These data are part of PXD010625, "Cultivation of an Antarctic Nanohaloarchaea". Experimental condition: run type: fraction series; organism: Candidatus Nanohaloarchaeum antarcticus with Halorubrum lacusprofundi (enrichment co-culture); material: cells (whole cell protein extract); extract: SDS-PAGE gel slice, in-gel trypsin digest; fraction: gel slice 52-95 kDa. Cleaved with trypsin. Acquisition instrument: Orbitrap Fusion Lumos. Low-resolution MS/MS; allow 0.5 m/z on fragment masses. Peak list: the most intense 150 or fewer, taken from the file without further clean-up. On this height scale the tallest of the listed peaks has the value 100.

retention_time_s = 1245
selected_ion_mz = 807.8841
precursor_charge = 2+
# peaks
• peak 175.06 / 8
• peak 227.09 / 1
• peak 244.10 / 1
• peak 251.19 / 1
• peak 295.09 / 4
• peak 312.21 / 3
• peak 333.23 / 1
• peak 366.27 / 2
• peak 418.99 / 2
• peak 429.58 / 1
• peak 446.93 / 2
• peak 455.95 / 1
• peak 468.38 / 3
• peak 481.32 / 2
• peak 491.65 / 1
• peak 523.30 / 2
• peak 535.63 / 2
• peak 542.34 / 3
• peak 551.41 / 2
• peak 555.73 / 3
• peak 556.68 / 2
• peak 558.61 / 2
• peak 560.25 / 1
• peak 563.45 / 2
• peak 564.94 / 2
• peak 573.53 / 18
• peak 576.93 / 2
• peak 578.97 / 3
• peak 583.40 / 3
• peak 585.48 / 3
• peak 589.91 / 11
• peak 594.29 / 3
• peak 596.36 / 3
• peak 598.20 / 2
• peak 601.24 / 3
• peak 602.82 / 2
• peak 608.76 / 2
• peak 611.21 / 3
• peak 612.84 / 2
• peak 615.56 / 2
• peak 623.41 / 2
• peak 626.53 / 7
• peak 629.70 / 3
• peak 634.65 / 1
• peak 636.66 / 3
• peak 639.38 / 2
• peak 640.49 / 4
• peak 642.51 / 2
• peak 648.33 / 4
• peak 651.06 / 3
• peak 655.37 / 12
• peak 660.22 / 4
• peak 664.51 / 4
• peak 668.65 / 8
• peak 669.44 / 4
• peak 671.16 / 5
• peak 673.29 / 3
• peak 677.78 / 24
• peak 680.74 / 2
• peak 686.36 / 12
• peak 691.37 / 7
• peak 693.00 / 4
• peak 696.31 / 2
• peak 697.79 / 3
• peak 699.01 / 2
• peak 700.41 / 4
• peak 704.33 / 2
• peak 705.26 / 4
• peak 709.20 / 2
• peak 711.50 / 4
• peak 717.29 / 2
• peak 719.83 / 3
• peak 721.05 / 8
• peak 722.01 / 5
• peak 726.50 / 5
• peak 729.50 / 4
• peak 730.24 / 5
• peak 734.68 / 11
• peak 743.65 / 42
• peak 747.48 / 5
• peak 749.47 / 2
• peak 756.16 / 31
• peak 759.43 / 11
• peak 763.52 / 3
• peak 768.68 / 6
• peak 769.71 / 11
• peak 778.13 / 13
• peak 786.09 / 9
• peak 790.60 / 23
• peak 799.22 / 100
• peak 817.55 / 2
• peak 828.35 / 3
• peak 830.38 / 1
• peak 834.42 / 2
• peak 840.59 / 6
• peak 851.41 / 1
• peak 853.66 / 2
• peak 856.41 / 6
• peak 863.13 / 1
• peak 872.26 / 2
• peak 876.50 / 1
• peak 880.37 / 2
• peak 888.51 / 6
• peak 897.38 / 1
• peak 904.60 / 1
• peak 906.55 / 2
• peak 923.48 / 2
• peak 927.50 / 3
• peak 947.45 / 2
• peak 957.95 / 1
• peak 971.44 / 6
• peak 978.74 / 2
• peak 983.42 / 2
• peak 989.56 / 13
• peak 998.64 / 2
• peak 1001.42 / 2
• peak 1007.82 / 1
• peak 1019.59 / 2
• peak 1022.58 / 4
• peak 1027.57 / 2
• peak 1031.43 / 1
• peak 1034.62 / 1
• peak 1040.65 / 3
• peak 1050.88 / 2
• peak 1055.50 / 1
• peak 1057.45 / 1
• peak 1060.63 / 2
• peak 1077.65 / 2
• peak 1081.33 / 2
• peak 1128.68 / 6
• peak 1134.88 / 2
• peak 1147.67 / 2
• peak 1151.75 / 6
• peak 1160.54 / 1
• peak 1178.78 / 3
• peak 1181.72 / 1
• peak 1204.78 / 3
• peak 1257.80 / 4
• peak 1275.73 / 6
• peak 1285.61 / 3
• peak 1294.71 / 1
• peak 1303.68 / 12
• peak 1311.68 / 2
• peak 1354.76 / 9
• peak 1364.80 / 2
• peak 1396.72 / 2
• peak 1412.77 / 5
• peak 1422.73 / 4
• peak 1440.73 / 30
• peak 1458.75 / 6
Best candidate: ENPERTEYQGVHR [99%]
PTMs: none | Chemical formula: C67H103N23O24 | Precursor mass error: -0.6 ppm | Cleavages seen: 10 of 12
Fragment ions:
y1 175.06
y2 312.21
y4 468.38
y9^2 573.53
y5 596.36
y11^2 686.36
b12^2 721.05
y12-18^2 734.68
y12^2 743.65
y6 759.43
precursor-18^2 799.22
b7 856.41
y7 888.51
y8-18 971.44
y8 989.56
b8 1019.59
y9-17 1128.68
b9 1147.67
b11-18 1285.61
b11 1303.68
y11-17 1354.76
a12 1412.77
b12-18 1422.73
b12 1440.73